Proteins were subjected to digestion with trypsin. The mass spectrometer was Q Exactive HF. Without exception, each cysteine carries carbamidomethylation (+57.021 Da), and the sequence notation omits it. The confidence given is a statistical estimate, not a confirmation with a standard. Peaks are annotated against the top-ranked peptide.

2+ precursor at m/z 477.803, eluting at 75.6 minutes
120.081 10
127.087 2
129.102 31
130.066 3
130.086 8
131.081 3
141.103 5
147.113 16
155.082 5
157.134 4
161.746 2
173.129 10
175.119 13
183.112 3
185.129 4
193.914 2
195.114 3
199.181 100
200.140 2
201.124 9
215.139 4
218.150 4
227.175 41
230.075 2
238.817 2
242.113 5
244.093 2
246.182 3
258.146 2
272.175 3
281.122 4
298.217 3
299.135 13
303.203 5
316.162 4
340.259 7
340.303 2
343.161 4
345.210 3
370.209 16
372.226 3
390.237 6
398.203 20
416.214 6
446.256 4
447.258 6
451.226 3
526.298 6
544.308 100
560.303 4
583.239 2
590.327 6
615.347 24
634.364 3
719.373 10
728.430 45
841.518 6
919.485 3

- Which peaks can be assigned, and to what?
  y1 (147.113), y2 (246.182), y3 (303.203), y4 (390.237), y5 (447.258), y6 (544.308), y7 (615.347), y8 (728.430), y9 (841.518), b2 (227.175), b3 (340.259), y1-H2O (129.102), y1-NH3 (130.086), y4-H2O (372.226), y6-H2O (526.298), a2 (199.181), int. PG-CO (127.087), int. PG (155.082), int. LA-CO (157.134), int. LA (185.129), int. PGS (242.113), int. PGSG (299.135), int. PGSGV (398.203)

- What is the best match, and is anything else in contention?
  1. IILAPGSGVK, firm, 99%